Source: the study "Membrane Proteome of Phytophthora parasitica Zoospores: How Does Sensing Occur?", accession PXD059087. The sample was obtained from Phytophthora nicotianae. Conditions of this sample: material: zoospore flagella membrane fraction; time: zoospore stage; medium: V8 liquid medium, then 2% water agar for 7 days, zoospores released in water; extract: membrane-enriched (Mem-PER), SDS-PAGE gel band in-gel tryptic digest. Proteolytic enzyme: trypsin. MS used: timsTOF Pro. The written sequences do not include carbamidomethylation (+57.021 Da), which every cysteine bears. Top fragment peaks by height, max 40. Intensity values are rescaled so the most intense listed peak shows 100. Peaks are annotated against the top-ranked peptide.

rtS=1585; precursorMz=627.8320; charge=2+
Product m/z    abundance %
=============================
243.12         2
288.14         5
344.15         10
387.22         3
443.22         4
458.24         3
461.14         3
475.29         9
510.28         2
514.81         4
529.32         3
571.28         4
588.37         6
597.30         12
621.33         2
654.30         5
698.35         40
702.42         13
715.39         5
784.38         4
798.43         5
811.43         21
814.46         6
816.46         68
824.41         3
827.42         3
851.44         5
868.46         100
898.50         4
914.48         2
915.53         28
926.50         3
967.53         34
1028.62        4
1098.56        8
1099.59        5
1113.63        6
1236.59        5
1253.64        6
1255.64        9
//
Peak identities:
597.30	y5
698.35	y6
811.43	y7
868.46	y8
967.53	y9
1098.56	y10
288.14	b3
851.44	y8-NH3
ID: GVMVGLTSYATR
Est. probability: 99%
Chemical formula: C54H91N15O17S; Error: +4.5 ppm; Matched intensity: 48%; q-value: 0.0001; Residues whose order the peaks leave open: G1-V2, S8-R12